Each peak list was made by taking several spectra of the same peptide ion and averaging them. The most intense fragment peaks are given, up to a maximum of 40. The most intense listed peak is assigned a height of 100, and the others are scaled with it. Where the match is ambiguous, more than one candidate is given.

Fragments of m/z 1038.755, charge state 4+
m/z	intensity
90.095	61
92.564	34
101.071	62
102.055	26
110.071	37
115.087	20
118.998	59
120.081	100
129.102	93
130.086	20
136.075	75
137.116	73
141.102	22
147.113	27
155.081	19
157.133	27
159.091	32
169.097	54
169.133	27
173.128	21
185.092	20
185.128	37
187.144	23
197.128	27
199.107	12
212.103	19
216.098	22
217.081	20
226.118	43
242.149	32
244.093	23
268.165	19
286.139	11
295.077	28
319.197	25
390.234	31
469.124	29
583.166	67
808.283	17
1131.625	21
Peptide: M[+15.9949]M[+15.9949]CANPQLNELDNTISEMLKEGAQVDLTANQLTLATAK (low, 60%)
Peaks accounted for:
  101.071 immonium Q
  102.055 immonium E
  129.102 y1-H2O
  130.086 y1-NH3
  147.113 y1
  295.077 b2
  319.197 y3
  390.234 y4
  469.124 b4
  583.166 b5
  808.283 b7
  1131.625 y11

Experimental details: Species sampled: Escherichia coli. Precursors were fragmented using HCD.